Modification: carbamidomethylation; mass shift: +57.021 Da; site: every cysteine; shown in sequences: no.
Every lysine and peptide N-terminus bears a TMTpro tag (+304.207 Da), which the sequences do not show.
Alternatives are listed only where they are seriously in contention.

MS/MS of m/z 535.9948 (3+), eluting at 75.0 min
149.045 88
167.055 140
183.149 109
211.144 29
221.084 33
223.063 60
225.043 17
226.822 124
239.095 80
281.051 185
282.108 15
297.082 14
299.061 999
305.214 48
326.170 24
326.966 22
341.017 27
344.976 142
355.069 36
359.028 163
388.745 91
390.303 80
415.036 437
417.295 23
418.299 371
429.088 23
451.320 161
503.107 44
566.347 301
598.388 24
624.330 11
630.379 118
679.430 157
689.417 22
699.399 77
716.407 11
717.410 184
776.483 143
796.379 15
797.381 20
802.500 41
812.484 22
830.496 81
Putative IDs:
- IPDSLPLDK	firm, 99%
Mods: only the fixed ones
Calculated monoisotopic mass: 1604.9635 Da
Mass error: -0.5 ppm
Cleavages seen: 7 of 8
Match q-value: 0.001
From protein: NADP-dependent alcohol dehydrogenase (adhA, Q6MPF5)
Residues: 145-153
Residues whose order the peaks leave open: P2-D3
Fragment matches: cleaved tag (305.21) | internal PLD (326.17) | y4^2 (388.75) | a1 (390.30) | b1 (418.30) | y1 (451.32) | y2 (566.35) | b3 (630.38) | y3 (679.43) | a4 (689.42) | b4-18 (699.40) | b4 (717.41) | y4 (776.48) | a5 (802.50) | b5-18 (812.48) | b5 (830.50)

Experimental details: Sample species: Bdellovibrio bacteriovorus HD100. The study measures the proteome of the predatory bacterium Bdellovibrio bacteriovorus HD100 across its whole predatory life cycle on Escherichia coli K-12 MG1655 prey, sampling from 15 min to 7 h after mixing, plus attack-phase predator and prey-only controls. Each biological replicate (five in total) was TMTpro 18-plex labelled with a pooled reference, then fractionated at high pH before LC-MS/MS. Recorded for this sample: strain: HD100 and K-12 MG1655; material: cell pellet; genotype: wild type; medium: Ca/HEPES buffer. The sample was digested using trypsin. Spectrometer: Orbitrap Fusion Lumos.